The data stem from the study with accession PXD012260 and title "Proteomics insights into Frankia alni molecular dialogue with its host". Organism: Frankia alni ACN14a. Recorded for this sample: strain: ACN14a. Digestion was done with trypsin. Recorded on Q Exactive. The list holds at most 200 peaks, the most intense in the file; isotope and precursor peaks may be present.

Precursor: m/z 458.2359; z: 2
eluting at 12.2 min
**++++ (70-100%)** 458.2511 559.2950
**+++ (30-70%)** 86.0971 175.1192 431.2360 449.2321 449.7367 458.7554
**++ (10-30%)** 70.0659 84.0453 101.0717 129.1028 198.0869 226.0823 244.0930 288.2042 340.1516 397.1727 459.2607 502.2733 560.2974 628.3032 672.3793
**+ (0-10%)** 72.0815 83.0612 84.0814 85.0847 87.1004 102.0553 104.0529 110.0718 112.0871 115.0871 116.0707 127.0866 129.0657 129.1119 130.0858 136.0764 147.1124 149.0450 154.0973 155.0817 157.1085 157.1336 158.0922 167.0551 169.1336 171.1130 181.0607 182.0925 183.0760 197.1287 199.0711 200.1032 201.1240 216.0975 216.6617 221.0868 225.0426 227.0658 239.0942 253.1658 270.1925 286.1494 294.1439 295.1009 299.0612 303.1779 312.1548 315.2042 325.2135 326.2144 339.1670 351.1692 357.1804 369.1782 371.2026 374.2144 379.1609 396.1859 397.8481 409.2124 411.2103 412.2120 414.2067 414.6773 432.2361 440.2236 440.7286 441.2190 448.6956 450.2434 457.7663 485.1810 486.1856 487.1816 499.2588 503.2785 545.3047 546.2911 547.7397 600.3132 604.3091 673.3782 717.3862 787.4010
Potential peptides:
  QDLGAGAQR (confidence 99%)
Elemental formula: C36H62N14O14
Monoisotopic mass: 914.4570 Da
Precursor mass error: +0.3 ppm
Matched intensity: 55%
Bond coverage: 8 of 8
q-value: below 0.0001
Annotated peaks: Q-NH3 immonium at 84.0453, L/I immonium at 86.0971, L/I immonium isotope at 87.1004, a1 at 101.0717, R-NH3 immonium at 112.0871, internal GA at 129.0657, R immonium at 129.1119, y1-H2O at 157.1085, y1-NH3 at 158.0922, internal LG at 171.1130, y1 at 175.1192, internal AQ at 200.1032, a2 at 216.0975, b2-H2O at 226.0823, b2-NH3 at 227.0658, b2 at 244.0930, y2-NH3 at 286.1494, y2 at 303.1779, b3-H2O at 339.1670, b3-NH3 at 340.1516, b3 at 357.1804, y3 at 374.2144, b4-H2O at 396.1859, b4-NH3 at 397.1727, y4-NH3 at 414.2067, y4 at 431.2360, y4 isotope at 432.2361, p-H2O++ at 449.2321, p-H2O++ isotope at 449.7367, y5 at 502.2733, y5 isotope at 503.2785, y6 at 559.2950, y6 isotope at 560.2974, y7 at 672.3793, y7 isotope at 673.3782, y8 at 787.4010
Probable second peptide in the scan: RVDQELR (2+), giving y2 at 288.2042, b3 at 371.2026, b4 at 499.2588, y4 at 545.3047, b5 at 628.3032